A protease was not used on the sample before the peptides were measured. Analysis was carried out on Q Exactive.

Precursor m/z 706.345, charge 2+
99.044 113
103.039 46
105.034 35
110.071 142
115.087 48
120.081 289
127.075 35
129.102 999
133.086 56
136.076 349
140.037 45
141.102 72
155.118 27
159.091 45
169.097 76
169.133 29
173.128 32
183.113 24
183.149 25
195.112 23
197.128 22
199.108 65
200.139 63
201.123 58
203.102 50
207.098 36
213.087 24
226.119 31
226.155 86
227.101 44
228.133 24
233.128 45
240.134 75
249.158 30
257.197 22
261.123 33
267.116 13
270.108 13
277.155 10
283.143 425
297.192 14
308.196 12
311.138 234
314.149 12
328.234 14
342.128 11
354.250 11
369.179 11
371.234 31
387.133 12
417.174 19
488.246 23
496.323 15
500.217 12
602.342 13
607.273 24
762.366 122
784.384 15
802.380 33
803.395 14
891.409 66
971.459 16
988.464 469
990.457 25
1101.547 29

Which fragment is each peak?
y8 at 988.464; a2 at 283.143; imm Y at 136.076; imm F at 120.081; b2 at 311.138; y6 at 762.366; y7 at 891.409; PE-CO internal at 199.108; imm W at 159.091; PE internal at 227.101; YI-CO internal at 249.158; y9 at 1101.547; y4 at 602.342; PEGCI internal at 500.217; PEGC internal at 387.133; YI internal at 277.155

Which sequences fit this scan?
* FYIPEGCIQRW, secure

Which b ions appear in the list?
b2.

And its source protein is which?
Ribosomal protein S6 kinase delta-1 (RPS6KC1, Q96S38), residues 899 to 909.

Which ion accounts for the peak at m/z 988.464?
m/z 988.464 is assigned as y8, that is, the last 8 residues (PEGCIQRW), charge 1+.